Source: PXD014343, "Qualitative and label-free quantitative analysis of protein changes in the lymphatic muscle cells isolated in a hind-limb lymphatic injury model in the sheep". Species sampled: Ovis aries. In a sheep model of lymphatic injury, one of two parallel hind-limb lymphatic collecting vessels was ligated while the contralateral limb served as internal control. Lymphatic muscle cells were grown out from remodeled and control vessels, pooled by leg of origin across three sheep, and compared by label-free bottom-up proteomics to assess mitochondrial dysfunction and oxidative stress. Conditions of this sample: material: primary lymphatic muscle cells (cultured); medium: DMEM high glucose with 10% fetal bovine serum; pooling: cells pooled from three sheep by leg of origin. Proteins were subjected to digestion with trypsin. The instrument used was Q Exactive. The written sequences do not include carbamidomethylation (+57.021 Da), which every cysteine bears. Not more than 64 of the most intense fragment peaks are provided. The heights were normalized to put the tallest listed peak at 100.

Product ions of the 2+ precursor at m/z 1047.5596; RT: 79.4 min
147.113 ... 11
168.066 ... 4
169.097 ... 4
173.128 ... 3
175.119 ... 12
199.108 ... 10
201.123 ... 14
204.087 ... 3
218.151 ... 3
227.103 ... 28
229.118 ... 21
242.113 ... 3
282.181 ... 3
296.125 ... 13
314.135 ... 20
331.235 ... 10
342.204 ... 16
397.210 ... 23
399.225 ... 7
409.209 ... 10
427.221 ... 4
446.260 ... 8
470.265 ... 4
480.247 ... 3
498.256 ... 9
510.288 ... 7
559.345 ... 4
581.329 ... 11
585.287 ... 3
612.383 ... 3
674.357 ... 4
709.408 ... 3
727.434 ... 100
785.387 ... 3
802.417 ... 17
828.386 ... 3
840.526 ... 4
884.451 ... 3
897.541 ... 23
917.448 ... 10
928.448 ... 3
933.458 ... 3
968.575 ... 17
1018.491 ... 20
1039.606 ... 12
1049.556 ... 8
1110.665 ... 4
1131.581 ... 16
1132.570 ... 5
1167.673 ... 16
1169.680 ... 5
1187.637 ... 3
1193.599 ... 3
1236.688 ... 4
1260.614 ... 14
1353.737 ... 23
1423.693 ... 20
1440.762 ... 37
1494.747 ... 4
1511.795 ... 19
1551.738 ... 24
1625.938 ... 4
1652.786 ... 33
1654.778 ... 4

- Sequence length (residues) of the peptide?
  Residue count: 23.

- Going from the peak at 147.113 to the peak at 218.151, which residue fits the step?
  The separation is 71.038, consistent with alanine (A) at residue mass 71.037.

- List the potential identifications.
  GVPESLASGEGAAAGLPALDLAK
P(correct): 99%

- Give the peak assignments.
  147.113 y_1; 218.151 y_2; 331.235 y_3; 446.260 y_4; 559.345 y_5; 727.434 y_7; 840.526 y_8; 897.541 y_9; 968.575 y_10; 1039.606 y_11; 1110.665 y_12; 1167.673 y_13; 1353.737 y_15; 1440.762 y_16; 1511.795 y_17; 201.123 y_2-NH3; 169.097 internal-PA; 199.108 internal-PE-CO; 227.103 internal-PE; 282.181 internal-LPA; 296.125 internal-PES-H2O; 314.135 internal-PES; 397.210 internal-PALD; 427.221 internal-PESL; 498.256 internal-PESLA; 510.288 internal-PALDL; 581.329 internal-PALDLA; 585.287 internal-PESLAS
Likely co-fragmented peptide: DLLVTGAYEITDQSGGAGGLR (2+), giving 175.119 y_1; 229.118 b_2; 342.204 b_3; 674.357 y_8; 802.417 y_9; 917.448 y_10; 1018.491 y_11; 1131.581 y_12; 1260.614 y_13; 1551.738 y_16; 1652.786 y_17